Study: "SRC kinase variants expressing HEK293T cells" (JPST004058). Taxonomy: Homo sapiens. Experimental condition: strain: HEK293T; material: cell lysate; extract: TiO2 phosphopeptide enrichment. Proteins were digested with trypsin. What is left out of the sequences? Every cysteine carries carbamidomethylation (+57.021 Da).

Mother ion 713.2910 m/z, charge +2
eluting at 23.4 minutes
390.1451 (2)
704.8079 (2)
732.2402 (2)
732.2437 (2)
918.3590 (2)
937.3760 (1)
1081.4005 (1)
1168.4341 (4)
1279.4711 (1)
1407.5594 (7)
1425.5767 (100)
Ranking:
  KESYSVY[Phospho]VY[Phospho]K (0.85)
Modifications: phosphorylation on Y7 and phosphorylation on Y9
Elemental formula: C60H90N12O24P2
Matched intensity: 92%
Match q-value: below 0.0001
Observed mass: 1424.567 Da
Explained peaks: 1425.5767 -> p | 1168.4341 -> y_8 | 390.1451 -> y_2 | 732.2402 -> y_4 | 918.3590 -> y_6 | 1081.4005 -> y_7 | 1279.4711 -> b_9 | 937.3760 -> b_7